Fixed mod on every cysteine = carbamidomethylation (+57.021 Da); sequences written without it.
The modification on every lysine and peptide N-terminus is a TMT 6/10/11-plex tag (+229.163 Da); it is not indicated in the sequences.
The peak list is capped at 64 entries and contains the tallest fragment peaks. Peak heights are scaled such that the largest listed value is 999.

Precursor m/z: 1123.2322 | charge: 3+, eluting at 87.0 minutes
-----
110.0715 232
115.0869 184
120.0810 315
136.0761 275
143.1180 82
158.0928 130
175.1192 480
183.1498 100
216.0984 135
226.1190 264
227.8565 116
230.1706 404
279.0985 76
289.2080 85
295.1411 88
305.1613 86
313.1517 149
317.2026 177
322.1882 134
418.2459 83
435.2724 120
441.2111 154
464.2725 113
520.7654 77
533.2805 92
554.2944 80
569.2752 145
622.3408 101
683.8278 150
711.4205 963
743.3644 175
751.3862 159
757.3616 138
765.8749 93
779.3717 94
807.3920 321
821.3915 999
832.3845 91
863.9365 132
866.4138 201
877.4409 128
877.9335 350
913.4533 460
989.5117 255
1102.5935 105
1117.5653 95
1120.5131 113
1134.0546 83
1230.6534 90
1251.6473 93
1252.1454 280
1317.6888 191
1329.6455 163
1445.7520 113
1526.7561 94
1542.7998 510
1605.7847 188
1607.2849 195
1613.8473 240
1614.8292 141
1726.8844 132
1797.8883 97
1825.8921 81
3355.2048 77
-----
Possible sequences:
* SFGTEDRDTQFQIAPQSQIYDYILFR [0.99]
Calculated monoisotopic mass: 3366.6724 Da
Precursor mass error: +0.7 ppm
Matched intensity: 73%
Backbone bonds with an ion: 20 of 25
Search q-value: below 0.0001
Matched peaks:
-----
110.0715 232 <?>
115.0869 184 <?>
120.0810 315 <immonium F>
136.0761 275 <immonium Y>
143.1180 82 <?>
158.0928 130 <y1-NH3>
175.1192 480 <y1>
183.1498 100 <?>
216.0984 135 <int. QS>
226.1190 264 <int. PQ>
227.8565 116 <?>
230.1706 404 <whole tag>
279.0985 76 <int. YD>
289.2080 85 <a1>
295.1411 88 <int. PQS-H2O>
305.1613 86 <y2-NH3>
313.1517 149 <int. PQS>
317.2026 177 <b1>
322.1882 134 <y2>
418.2459 83 <y3-NH3>
435.2724 120 <y3>
441.2111 154 <int. PQSQ>
464.2725 113 <b2>
520.7654 77 <?>
533.2805 92 <?>
554.2944 80 <int. PQSQI>
569.2752 145 <b8^2>
622.3408 101 <b4>
683.8278 150 <b10^2>
711.4205 963 <y5>
743.3644 175 <?>
751.3862 159 <b5>
757.3616 138 <b11^2>
765.8749 93 <?>
779.3717 94 <?>
807.3920 321 <?>
821.3915 999 <b12^2>
832.3845 91 <?>
863.9365 132 <?>
866.4138 201 <b6>
877.4409 128 <?>
877.9335 350 <b13^2>
913.4533 460 <b14^2>
989.5117 255 <y7>
1102.5935 105 <y8>
1117.5653 95 <precursor-NH3^3>
1120.5131 113 <b8-NH3>
1134.0546 83 <?>
1230.6534 90 <y9>
1251.6473 93 <y20^2>
1252.1454 280 <?>
1317.6888 191 <y10>
1329.6455 163 <?>
1445.7520 113 <y11>
1526.7561 94 <?>
1542.7998 510 <y12>
1605.7847 188 <?>
1607.2849 195 <?>
1613.8473 240 <y13>
1614.8292 141 <?>
1726.8844 132 <?>
1797.8883 97 <?>
1825.8921 81 <b14>
3355.2048 77 <?>
-----

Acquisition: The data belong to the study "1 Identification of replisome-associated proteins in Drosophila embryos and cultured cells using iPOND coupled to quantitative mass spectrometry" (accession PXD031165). organism=Drosophila melanogaster. Sample details: extract: iPOND streptavidin pull-down of EdU-labelled nascent chromatin; multiplexed conditions: EdU pulse and thymidine chase replicates. Digestion was done with trypsin. MS2 fragmentation method: HCD.